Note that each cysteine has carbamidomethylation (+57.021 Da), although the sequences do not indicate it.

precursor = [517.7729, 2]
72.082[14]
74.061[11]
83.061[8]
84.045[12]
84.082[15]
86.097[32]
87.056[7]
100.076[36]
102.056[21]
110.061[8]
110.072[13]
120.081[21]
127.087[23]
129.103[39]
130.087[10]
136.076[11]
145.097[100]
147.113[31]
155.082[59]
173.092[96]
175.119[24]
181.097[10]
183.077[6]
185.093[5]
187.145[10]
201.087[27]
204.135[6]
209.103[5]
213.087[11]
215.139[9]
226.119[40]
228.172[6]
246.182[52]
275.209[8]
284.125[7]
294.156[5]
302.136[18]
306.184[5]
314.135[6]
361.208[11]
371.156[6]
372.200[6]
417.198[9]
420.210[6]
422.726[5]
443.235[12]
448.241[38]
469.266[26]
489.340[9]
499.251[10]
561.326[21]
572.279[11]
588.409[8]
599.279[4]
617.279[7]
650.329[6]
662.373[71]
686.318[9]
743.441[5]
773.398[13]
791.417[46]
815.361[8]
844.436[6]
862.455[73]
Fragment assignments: 147.113 is y_1 +K, 246.182 is y_2 +V, 361.208 is y_3 +D, 448.241 is y_4 +S, 561.326 is y_5 +L, 662.373 is y_6 +T, 791.417 is y_7 +E, 862.455 is y_8 +A, 173.092 is b_2 +AT, 129.103 is y_1-H2O, 130.087 is y_1-NH3, 228.172 is y_2-H2O, 844.436 is y_8-H2O, 422.726 is y_8-H2O++, 155.082 is b_2-H2O, 226.119 is b_3-H2O, 145.097 is a_2, 183.077 is internal-AE-H2O, 187.145 is internal-TL-CO, 201.087 is internal-AE, 215.139 is internal-TL, 284.125 is internal-TAE-H2O, 302.136 is internal-TAE, 417.198 is internal-TLSD, 72.082 is imm V, 74.061 is imm T, 84.045 is imm E-H2O, 84.082 is imm K-NH3, 86.097 is imm L/I, 102.056 is imm E
Putative peptide: ATAETLSDVK (almost certain, 99%)
Modifications: none
Molecular formula: C43H75N11O18
Calculated mass: 1033.5292 Da
Intensity explained: 71%
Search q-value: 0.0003
Source protein: PRO22 (pro22, A0A8S8ZZ05)
Protein's organism: Sordaria macrospora
Order not shown by the fragments: A1-T2

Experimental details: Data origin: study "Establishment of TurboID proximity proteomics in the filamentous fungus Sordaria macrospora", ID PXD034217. Source organism: Sordaria macrospora. Sample details: material: mycelium; medium: Sordaria Westergaard's medium with 50 nM biotin and 40 mg/L arginine; time: 4 days growth; treatment: biotin boost 10 µM, 30 min; extract: biotin affinity purification (Strep-Tactin). Digestion: trypsin. Acquired on Q Exactive HF. Fragments with a clear isotope pattern were recalculated as singly charged ions.